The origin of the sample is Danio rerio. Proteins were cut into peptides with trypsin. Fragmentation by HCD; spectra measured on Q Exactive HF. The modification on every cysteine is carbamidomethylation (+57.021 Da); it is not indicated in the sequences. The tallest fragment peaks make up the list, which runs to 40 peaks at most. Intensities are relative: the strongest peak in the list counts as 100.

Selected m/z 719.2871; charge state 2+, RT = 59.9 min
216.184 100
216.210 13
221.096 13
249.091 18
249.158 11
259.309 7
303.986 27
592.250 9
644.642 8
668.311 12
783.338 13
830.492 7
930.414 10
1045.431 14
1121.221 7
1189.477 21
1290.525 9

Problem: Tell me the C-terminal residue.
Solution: K = lysine.

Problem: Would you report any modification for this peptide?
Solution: Yes, it is modified: oxidation on M1.

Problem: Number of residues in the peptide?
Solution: Number of residues: 12.

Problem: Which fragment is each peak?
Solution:
mz,ion
668.31,y5
783.34,y6
930.41,y7
1045.43,y8
1189.48,y10
1290.53,y11
249.09,b2
221.10,a2

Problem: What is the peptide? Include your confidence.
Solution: M[Oxidation]TGSDFDFENMK [very high, 99%]

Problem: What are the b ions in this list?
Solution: b2.

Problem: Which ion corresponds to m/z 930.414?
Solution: The peak at m/z 930.414 is assigned to y7, which represents the last 7 residues (FDFENMK), charge 1+.